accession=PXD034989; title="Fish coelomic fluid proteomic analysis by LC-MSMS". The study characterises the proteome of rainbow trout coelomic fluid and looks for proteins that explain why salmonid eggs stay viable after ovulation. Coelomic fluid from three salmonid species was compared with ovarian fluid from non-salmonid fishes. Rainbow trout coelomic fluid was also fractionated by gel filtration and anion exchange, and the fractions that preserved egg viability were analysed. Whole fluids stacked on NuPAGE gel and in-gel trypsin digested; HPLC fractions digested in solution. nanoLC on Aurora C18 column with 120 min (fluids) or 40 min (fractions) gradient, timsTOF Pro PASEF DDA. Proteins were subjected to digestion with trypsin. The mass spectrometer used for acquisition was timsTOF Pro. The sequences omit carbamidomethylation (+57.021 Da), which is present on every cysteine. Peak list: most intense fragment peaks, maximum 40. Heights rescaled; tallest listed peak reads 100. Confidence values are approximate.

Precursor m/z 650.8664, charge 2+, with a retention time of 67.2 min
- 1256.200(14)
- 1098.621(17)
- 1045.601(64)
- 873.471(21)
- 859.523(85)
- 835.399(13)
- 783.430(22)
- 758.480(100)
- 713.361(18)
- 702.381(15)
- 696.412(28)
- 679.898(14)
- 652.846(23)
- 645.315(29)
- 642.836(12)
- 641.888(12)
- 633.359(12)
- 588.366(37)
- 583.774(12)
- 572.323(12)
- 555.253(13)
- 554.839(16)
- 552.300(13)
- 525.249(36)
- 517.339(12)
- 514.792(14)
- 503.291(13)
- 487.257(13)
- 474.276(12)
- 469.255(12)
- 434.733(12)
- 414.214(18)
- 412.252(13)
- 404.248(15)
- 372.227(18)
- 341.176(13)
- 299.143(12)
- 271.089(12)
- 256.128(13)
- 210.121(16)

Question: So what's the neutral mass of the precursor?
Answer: The expression (m/z − 1.00728) × 2 evaluates to 1299.718 Da.

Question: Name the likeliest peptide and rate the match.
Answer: SPAWTGLALGTVK (99%)

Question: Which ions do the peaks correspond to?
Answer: 256.128 [b3], 404.248 [y4], 514.792 [y10-NH3++], 517.339 [y5], 525.249 [b5-H2O], 588.366 [y6], 713.361 [b7], 758.480 [y8], 859.523 [y9], 1045.601 [y10], 1098.621 [y11-H2O]

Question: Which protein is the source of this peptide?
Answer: SRCR domain-containing protein (A0A8C7VJU0, Oncorhynchus mykiss), residues 340 to 352; number of other genes with the same peptide: 4.

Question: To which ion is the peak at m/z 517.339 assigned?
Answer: m/z 517.339 corresponds to y5, i.e. the last 5 residues (LGTVK), charge 1+.

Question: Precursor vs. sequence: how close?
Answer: Theoretical m/z 650.8666; mass error -0.3 ppm.

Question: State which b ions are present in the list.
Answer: b3 and b7.